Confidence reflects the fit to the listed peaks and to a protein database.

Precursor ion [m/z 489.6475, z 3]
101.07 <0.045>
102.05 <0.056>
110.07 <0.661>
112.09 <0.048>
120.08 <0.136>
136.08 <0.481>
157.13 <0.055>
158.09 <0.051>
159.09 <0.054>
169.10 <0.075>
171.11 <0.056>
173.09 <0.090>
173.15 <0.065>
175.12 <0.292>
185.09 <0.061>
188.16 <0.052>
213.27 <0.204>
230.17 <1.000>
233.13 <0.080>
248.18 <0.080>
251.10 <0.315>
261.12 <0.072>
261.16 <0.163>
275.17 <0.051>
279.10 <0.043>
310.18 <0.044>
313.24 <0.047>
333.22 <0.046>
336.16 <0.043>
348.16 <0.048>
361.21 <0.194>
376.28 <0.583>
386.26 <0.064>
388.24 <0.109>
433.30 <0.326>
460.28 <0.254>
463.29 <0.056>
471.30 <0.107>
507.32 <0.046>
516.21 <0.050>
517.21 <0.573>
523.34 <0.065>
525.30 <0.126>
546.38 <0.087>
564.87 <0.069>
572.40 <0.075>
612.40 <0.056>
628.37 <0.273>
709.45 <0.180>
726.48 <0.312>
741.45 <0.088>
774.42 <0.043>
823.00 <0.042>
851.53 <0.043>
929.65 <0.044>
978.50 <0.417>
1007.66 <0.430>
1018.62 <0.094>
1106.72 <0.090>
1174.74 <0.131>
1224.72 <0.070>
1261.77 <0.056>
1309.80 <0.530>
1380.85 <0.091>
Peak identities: 175.12: y1; 726.48: y4; 1007.66: y7; 1106.72: y8; 361.21: b1; 460.28: b2; 628.37: b4; 741.45: b5; 158.09: y1-NH3; 612.40: y3-NH3; 709.45: y4-NH3; 333.22: a1; 112.09: imm R-NH3; 230.17: intact tag
Match: [TMT6plex]-MVPALPPK[TMT6plex]R
Confidence: confident, 99%
Theoretical neutral mass: 1465.9209 Da | Bonds covered: 5 of 8 | From protein: Sorting nexin-8 (SNX8, Q9Y5X2) | Order not fixed by the main ion series: P3-A4, P6-K8

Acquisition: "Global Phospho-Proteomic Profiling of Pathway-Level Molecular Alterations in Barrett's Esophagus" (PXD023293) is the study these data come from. In terms of species, the sample is from Homo sapiens. The sample: material: esophageal biopsy; multiplexed: Barrett's esophagus, paired adjacent normal and non-Barrett's control biopsies. Digested with trypsin. The mass spectrometer was Q Exactive HF-X. The peak lists were processed by MaxQuant, which moves fragments of known charge to their 1+ m/z.